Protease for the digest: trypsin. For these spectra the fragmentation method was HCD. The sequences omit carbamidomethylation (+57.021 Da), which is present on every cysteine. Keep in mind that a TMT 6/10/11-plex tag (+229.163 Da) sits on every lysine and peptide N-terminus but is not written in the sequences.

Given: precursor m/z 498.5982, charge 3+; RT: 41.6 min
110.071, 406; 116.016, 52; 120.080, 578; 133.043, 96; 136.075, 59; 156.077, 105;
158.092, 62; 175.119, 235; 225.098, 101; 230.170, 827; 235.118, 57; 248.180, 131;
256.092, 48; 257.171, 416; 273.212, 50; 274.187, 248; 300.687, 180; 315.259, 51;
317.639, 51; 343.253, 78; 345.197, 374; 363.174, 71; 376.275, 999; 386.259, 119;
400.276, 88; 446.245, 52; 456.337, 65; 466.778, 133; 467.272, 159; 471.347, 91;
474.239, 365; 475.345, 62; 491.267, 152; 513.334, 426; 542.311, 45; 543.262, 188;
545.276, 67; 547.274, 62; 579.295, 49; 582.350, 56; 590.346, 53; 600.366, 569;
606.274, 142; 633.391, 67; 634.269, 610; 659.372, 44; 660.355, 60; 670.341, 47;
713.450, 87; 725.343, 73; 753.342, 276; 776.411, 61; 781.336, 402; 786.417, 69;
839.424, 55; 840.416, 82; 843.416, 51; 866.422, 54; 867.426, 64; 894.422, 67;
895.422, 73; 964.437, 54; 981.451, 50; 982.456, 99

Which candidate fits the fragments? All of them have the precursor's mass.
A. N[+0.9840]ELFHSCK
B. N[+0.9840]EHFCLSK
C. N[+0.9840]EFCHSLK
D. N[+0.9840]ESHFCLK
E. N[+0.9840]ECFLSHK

Candidate E.

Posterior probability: 99%
Matched peaks:
376.275: y(1)
230.170: intact tag
634.269: b(3)
120.080: F immonium
600.366: y(3)
513.334: y(2)
257.171: y(2)²⁺
110.071: H immonium
781.336: b(4)
345.197: b(1)
474.239: b(2)
753.342: a(4)
300.687: y(3)²⁺
606.274: a(3)
225.098: internal SH
133.043: C(cam) immonium
713.450: y(4)
895.422: b(5) isotope
894.422: b(5)
582.350: y(3)-H2O
866.422: a(5)
446.245: a(2)
981.451: b(6)